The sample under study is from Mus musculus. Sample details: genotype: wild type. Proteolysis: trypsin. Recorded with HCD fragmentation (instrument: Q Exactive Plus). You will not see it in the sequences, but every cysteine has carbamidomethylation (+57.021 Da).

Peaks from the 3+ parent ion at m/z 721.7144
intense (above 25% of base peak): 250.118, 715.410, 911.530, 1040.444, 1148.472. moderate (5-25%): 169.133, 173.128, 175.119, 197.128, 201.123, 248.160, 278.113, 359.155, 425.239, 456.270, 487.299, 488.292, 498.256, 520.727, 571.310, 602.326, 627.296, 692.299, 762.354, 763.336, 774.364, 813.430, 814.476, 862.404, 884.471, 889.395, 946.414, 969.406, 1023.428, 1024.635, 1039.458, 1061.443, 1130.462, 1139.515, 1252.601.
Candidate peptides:
* NYPEGHQ[Deamidated]AAAVLPVLDLAQR (0.80)
* N[Deamidated]YPEGHQAAAVLPVLDLAQR (0.10)
Protein match: NADH dehydrogenase [ubiquinone] flavoprotein 2, mitochondrial (Ndufv2, Q9D6J6) | Protein positions: 68-87 | Precursor neutral mass: 2162.121 Da
Peak annotations (top candidate):
169.133 → int PV-CO
175.119 → y1
197.128 → int PV
250.118 → a2
278.113 → b2
425.239 → int PVLD
456.270 → y8(2+)
487.299 → y4
520.727 → b10(2+)
602.326 → y5
715.410 → y6
814.476 → y7
911.530 → y8
969.406 → b9
1040.444 → b10
1139.515 → b11
1252.601 → b12